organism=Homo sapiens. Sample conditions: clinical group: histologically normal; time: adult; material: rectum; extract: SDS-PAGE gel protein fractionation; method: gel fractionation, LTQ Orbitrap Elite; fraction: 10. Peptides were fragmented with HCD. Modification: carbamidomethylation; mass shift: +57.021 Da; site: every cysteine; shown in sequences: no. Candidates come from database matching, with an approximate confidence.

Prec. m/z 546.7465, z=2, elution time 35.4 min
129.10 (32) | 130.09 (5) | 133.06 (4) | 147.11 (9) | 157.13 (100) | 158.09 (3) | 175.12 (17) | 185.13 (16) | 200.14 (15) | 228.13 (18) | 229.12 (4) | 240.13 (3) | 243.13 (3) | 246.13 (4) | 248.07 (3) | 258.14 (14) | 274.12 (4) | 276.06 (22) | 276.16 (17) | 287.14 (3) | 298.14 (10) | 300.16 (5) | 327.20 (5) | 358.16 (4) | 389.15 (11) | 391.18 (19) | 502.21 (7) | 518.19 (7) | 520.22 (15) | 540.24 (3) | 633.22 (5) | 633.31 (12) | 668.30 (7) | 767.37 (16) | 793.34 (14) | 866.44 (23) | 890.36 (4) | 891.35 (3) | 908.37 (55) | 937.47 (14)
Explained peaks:
157.13 → a_2
908.37 → y_7
129.10 → y_1-H2O
276.06 → DC internal
391.18 → y_3
276.16 → y_2
185.13 → b_2
520.22 → y_4
258.14 → y_2-H2O
793.34 → y_6
633.31 → y_5
389.15 → IDC internal
147.11 → y_1
502.21 → y_4-H2O
518.19 → DCLE internal
300.16 → b_3
130.09 → y_1-NH3
229.12 → ID internal
246.13 → CL-CO internal
358.16 → LED internal
890.36 → y_7-H2O
274.12 → CL internal
248.07 → DC-CO internal
891.35 → y_7-NH3
243.13 → LE internal
Top hit: AIDCLEDEK, probability 99%
Chemical formula: C44H73N11O19S | Calculated mass: 1091.4805 Da | Precursor mass error: -1.9 ppm | Share of listed intensity explained: 72% | Backbone bonds with an ion: 7 of 8 | Measured neutral mass: 1091.478 Da | Order not fixed by the main ion series: A1-I2